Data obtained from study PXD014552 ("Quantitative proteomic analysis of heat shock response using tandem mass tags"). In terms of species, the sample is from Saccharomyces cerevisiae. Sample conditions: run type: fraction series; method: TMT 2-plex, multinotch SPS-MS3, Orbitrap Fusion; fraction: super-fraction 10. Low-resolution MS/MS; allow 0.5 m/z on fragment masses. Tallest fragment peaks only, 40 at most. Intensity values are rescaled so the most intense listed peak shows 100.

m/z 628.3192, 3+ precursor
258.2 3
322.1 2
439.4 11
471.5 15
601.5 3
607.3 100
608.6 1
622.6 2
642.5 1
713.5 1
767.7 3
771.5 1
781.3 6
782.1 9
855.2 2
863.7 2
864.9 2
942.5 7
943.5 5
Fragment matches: 322.1 y2+ | 607.3 y4+ | 642.5 b3+ | 713.5 b4+ | 942.5 b6+ | 781.3 b11++ | 471.5 y7++ or b6++ | 943.5 b6+ isotope
Peptide candidates: {"[TMT6plex]-IWLANDGNYREM[Oxidation]R": "confident"}
Mods: a TMT 6/10/11-plex tag on the N-terminus and oxidation on M12
Intensity explained: 78%
Organism: Saccharomyces cerevisiae
Observed mass: 1881.936 Da
Residues the ladder does not order: I1-L3, N5-D6, G7-Y9, R10-E11, M12-R13